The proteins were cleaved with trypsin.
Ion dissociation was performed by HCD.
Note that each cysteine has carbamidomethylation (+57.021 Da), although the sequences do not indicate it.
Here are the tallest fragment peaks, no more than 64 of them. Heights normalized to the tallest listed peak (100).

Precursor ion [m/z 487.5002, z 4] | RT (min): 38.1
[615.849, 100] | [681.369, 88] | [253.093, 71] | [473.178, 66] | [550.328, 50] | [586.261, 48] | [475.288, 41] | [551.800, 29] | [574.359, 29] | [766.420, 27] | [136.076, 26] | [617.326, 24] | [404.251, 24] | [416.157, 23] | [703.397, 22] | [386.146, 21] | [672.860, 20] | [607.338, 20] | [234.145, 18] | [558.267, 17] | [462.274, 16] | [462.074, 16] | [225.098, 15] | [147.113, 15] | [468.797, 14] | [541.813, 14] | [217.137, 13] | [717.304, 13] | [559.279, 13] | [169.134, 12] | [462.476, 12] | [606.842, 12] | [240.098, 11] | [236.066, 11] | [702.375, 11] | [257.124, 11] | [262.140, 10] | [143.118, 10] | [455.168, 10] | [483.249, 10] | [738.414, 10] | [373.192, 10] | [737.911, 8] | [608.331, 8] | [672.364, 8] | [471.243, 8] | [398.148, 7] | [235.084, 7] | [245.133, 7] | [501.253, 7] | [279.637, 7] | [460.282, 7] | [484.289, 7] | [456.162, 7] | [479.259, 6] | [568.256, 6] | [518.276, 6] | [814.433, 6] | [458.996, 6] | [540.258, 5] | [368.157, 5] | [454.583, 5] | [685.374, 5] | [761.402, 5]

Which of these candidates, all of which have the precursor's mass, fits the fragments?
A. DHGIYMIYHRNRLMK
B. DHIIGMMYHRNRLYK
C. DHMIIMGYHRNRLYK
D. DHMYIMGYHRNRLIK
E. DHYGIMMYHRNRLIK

E: DHYGIMMYHRNRLIK.

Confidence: 99%
Peaks accounted for:
| m/z | ion |
|---|---|
| 136.076 | immonium Y |
| 147.113 | y1 |
| 217.137 | int(IM-CO) |
| 225.098 | a2 |
| 235.084 | b2-H2O |
| 245.133 | int(IM) |
| 253.093 | b2 |
| 398.148 | b3-H2O |
| 416.157 | b3 |
| 454.583 | y10^3 |
| 455.168 | b4-H2O |
| 460.282 | y7-NH3^2 |
| 468.797 | y7^2 |
| 473.178 | b4 |
| 483.249 | parent-NH3^4 |
| 541.813 | y8-NH3^2 |
| 550.328 | y8^2 |
| 558.267 | a5 |
| 568.256 | b5-H2O |
| 586.261 | b5 |
| 607.338 | y9-NH3^2 |
| 615.849 | y9^2 |
| 672.860 | y10-NH3^2 |
| 681.369 | y10^2 |
| 717.304 | b6 |
| 737.911 | y11^2 |
| 738.414 | y11^2 isotope |
| 766.420 | y12^2 |